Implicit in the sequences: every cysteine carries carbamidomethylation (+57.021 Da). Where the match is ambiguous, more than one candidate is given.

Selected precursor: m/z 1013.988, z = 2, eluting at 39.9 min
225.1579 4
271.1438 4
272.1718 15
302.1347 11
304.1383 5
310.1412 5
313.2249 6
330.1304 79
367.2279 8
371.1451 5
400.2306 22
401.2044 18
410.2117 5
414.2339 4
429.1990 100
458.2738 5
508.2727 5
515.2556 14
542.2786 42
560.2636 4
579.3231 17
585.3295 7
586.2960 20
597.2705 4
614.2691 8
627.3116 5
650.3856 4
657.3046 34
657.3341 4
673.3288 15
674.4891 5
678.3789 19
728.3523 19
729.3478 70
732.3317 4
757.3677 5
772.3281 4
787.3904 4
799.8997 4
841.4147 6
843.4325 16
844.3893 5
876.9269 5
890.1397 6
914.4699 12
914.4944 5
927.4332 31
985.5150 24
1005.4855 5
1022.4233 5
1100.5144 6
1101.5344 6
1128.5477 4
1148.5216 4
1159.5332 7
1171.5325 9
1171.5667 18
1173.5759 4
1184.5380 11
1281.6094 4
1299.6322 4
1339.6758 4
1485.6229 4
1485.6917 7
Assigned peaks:
mz,ion
272.1718,y2
302.1347,a3
330.1304,b3
400.2306,y4
401.2044,a4
429.1990,b4
515.2556,y5
542.2786,b5
586.2960,y6
657.3046,b6
673.3288,y7
728.3523,b7
799.8997,y17^2
843.4325,y9
914.4699,y10
927.4332,b9
985.5150,y11
1005.4855,precursor-17^2
1100.5144,y12
1171.5667,y13
1184.5380,b12
1281.6094,y14-18
1299.6322,y14
1485.6917,y16
Sequences that fit: {"[Acetyl]-TDAVLDAQADAALGSADGAPR": "99%"}
Modifications: acetylation on the N-terminus; Explained intensity: 64%; Species: Caulobacter vibrioides; Stretches of unproven order: T1-A3, L13-G14, G18-A19, P20-R21

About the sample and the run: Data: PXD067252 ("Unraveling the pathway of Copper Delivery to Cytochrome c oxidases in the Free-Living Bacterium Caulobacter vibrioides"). The sample was sourced from Caulobacter vibrioides NA1000. Recorded for this sample: strain: NA1000; material: whole cells. The enzyme used for digestion was trypsin. Mass spectrometer: timsTOF Pro.